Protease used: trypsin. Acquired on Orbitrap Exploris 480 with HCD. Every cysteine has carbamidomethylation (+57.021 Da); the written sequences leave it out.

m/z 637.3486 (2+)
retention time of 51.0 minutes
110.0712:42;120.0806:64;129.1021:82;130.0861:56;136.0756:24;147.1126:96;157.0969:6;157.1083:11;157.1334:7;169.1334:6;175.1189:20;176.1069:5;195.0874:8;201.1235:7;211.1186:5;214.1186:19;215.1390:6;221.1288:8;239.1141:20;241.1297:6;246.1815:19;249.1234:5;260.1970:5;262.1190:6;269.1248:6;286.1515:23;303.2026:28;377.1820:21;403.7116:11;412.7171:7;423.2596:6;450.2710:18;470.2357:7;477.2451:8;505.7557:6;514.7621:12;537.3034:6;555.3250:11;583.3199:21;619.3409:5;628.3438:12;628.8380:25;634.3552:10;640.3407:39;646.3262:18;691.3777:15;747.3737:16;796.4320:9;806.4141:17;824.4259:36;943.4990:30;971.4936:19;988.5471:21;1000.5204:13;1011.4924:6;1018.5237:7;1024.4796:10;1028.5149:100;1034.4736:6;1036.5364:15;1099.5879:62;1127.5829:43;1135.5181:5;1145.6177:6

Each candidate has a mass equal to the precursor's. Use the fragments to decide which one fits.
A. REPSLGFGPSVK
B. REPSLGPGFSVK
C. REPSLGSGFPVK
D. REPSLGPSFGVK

(D)

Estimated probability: 99%
Fragment ions: 120.0806 immonium F | 129.1021 y1-H2O | 130.0861 y1-NH3 | 147.1126 y1 | 157.0969 int GV | 201.1235 int SL | 246.1815 y2 | 269.1248 b2-NH3 | 286.1515 b2 | 303.2026 y3 | 403.7116 b8-H2O²⁺ | 412.7171 b8²⁺ | 450.2710 y4 | 470.2357 b4 | 477.2451 b9-H2O²⁺ | 505.7557 b10-H2O²⁺ | 514.7621 b10²⁺ | 537.3034 y5 | 555.3250 a5 | 583.3199 b5 | 628.3438 precursor-H2O²⁺ | 628.8380 precursor-NH3²⁺ | 634.3552 y6 | 640.3407 b6 | 691.3777 y7 | 796.4320 a8 | 806.4141 b8-H2O | 824.4259 b8 | 943.4990 a9 | 971.4936 b9 | 988.5471 y10 | 1000.5204 a10 | 1011.4924 b10-NH3 | 1028.5149 b10 | 1099.5879 y11-H2O | 1127.5829 b11